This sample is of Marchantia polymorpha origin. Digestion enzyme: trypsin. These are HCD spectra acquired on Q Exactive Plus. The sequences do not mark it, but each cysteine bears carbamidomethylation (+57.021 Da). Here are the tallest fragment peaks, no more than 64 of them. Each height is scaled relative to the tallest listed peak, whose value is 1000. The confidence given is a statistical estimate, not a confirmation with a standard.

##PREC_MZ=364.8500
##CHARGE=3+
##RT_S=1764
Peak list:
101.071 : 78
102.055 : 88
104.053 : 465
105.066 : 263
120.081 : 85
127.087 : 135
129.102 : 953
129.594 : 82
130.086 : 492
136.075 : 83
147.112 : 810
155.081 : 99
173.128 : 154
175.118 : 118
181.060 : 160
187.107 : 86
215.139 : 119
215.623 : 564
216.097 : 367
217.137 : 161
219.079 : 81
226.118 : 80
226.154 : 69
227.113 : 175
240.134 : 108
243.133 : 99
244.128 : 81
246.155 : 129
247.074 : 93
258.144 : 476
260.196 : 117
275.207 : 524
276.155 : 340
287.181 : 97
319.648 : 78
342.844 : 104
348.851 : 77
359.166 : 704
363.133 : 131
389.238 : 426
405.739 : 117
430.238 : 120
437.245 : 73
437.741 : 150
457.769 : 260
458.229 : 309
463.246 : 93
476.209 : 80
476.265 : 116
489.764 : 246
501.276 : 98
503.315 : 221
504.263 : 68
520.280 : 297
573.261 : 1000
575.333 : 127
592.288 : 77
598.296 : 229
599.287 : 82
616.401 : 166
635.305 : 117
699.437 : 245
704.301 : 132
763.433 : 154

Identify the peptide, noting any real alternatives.
SRDVDMLEK (confidence 99%)

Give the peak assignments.
573.26 -> b5+, 129.10 -> y1-H2O+, 147.11 -> y1+, 359.17 -> b3+, 130.09 -> y1-NH3+, 258.14 -> y2-H2O+, 104.05 -> imm M, 389.24 -> y3+, 276.16 -> y2+, 520.28 -> y4+, 227.11 -> b2-NH3+, 704.30 -> b6+, 215.14 -> int(LE-CO), 635.31 -> y5+, 243.13 -> int(LE), 247.07 -> int(DM), 102.06 -> imm E, 219.08 -> int(DM-CO)

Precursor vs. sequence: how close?
Calculation gives m/z 364.8500, hence an error of +0.1 ppm.